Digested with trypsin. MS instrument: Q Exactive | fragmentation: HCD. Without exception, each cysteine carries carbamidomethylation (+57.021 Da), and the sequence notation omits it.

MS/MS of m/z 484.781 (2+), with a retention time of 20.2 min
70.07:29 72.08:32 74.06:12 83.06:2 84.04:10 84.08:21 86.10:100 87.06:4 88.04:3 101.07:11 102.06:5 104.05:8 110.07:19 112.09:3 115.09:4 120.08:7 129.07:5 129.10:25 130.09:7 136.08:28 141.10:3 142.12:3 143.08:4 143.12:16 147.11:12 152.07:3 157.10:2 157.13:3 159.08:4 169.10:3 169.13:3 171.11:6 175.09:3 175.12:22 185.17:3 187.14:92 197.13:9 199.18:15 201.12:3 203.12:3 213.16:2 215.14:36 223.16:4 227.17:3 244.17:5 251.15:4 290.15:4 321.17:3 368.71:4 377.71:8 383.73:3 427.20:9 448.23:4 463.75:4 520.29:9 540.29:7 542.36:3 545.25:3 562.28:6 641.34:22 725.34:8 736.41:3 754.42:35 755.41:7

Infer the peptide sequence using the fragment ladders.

The precursor sits at m/z 484.781 with charge 2+, so the neutral mass is 967.547 Da.

Take water plus a proton (19.018) as the start and read the y series from the C-terminus:
y1 175.12: +156.10 = R
y2 290.15: +115.03 = D
y3 427.20: +137.05 = H
y4 540.29: +113.09 = L/I
y5 641.34: +101.05 = T
y6 754.42: +113.08 = L/I
Last y ion to whole peptide (MH+): 214.13 = tentatively L/I + T, order unknown

b series (read from the N-terminus; start 1.007, a proton):
b2 215.14: +214.13 = tentatively L/I + T, order unknown
b 542.36: +327.22 = a gap, left open
Delta (MH+ - H2O - last b): 408.18 = a gap, left open

Reading, N- to C-terminus: <214.13>LTLHDR (unresolved stretches are given as masses). L stands for leucine or isoleucine, which have the same mass.

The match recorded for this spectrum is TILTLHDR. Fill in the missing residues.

The gap of 214.13 is TI, calculated 214.132.
The peptide's calculated mass is 967.545 Da.

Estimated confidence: confident, 99%
Fragment ions: [(86.10, "imm L/I"), (187.14, "a2"), (215.14, "b2"), (754.42, "y6"), (641.34, "y5"), (175.12, "y1"), (110.07, "imm H"), (199.18, "internal-IL-CO"), (74.06, "a1"), (197.13, "b2-H2O"), (427.20, "y3"), (377.71, "y6(2+)"), (540.29, "y4"), (368.71, "y6-H2O(2+)"), (290.15, "y2"), (251.15, "internal-LH"), (223.16, "internal-LH-CO"), (321.17, "y5(2+)"), (227.17, "internal-IL"), (112.09, "imm R-NH3"), (736.41, "y6-H2O"), (88.04, "imm D"), (542.36, "b5")]